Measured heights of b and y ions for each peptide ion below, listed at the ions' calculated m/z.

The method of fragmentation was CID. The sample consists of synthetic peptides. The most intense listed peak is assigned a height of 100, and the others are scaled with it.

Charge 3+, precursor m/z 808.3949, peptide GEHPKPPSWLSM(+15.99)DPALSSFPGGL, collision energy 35
<peaks>
246.145:2 <y3+>
275.143:1 <b5++>
323.669:1 <b6++>
324.130:3 <b3+>
343.198:100 <y4+>
372.195:1 <b7++>
421.183:1 <b4+>
490.266:11 <y5+>
508.751:2 <b9++>
549.278:4 <b5+>
565.293:8 <b10++>
577.298:4 <y6+>
608.809:3 <b11++>
646.331:6 <b6+>
664.330:18 <y7+>
682.327:9 <b12++>
739.840:49 <b13++>
743.383:13 <b7+>
777.414:10 <y8+>
788.367:8 <b14++>
823.885:5 <b15++>
830.416:1 <b8+>
848.451:4 <y9+>
880.427:66 <b16++>
923.943:26 <b17++>
945.504:17 <y10+>
1002.001:4 <y19++>
1016.495:3 <b9+>
1060.531:4 <y11+>
1118.031:20 <b21++>
1119.057:11 <y21++>
1129.579:4 <b10+>
1183.578:1 <y22++>
1207.566:3 <y12+>
1216.611:1 <b11+>
1294.598:3 <y13+>
1363.646:1 <b12+>
1407.682:1 <y14+>
1478.673:3 <b13+>
1593.762:1 <y15+>
1759.847:1 <b16+>
</peaks>

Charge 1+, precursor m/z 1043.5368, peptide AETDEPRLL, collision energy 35
<peaks>
401.287:1 <y3+>
417.162:1 <b4+>
498.340:100 <y4+>
546.204:1 <b5+>
627.382:40 <y5+>
643.257:1 <b6+>
742.409:1 <y6+>
799.358:13 <b7+>
843.457:35 <y7+>
912.442:5 <b8+>
972.500:1 <y8+>
</peaks>

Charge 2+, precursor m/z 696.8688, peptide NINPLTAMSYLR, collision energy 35
<peaks>
228.134:8 <b2+>
288.203:5 <y2+>
342.177:6 <b3+>
421.215:1 <y7++>
439.230:3 <b4+>
451.266:5 <y3+>
477.758:2 <y8++>
526.284:5 <y9++>
538.298:10 <y4+>
552.314:5 <b5+>
583.305:22 <y10++>
639.847:19 <y11++>
653.362:16 <b6+>
669.339:100 <y5+>
724.399:5 <b7+>
740.376:3 <y6+>
841.424:11 <y7+>
855.439:4 <b8+>
942.471:2 <b9+>
954.508:2 <y8+>
1051.560:31 <y9+>
1105.535:13 <b10+>
1165.603:21 <y10+>
1218.619:7 <b11+>
</peaks>

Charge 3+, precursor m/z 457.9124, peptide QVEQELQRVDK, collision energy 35
<peaks>
147.113:6 <y1+>
181.108:3 <y3++>
228.134:3 <b2+>
259.158:9 <y4++>
262.140:3 <y2+>
323.188:17 <y5++>
357.177:8 <b3+>
361.208:5 <y3+>
379.730:60 <y6++>
444.251:87 <y7++>
485.235:1 <b4+>
506.265:2 <b8++>
508.280:84 <y8++>
517.309:2 <y4+>
555.799:28 <b9++>
572.801:100 <y9++>
613.312:14 <b10++>
614.278:5 <b5+>
622.336:10 <y10++>
645.368:6 <y5+>
727.362:1 <b6+>
758.452:1 <y6+>
1011.522:1 <b8+>
</peaks>

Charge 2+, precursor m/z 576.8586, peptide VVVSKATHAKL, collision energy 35
<peaks>
199.144:9 <b2+>
260.197:5 <y2+>
285.174:1 <y5++>
298.213:4 <b3+>
331.234:4 <y3+>
384.740:3 <y7++>
385.245:3 <b4+>
428.256:1 <y8++>
447.264:4 <b9++>
468.293:9 <y4+>
477.790:44 <y9++>
511.311:100 <b10++>
513.340:4 <b5+>
527.324:10 <y10++>
569.341:5 <y5+>
584.377:2 <b6+>
640.378:14 <y6+>
685.424:9 <b7+>
768.473:11 <y7+>
822.483:10 <b8+>
855.505:28 <y8+>
893.520:19 <b9+>
954.573:28 <y9+>
1021.615:1 <b10+>
</peaks>

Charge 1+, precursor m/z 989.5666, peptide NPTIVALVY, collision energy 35
<peaks>
281.150:1 <y2+>
313.151:1 <b3+>
394.234:1 <y3+>
426.235:1 <b4+>
465.271:1 <y4+>
525.303:3 <b5+>
564.339:1 <y5+>
596.340:12 <b6+>
677.423:1 <y6+>
709.424:42 <b7+>
778.471:1 <y7+>
808.493:100 <b8+>
875.524:1 <y8+>
</peaks>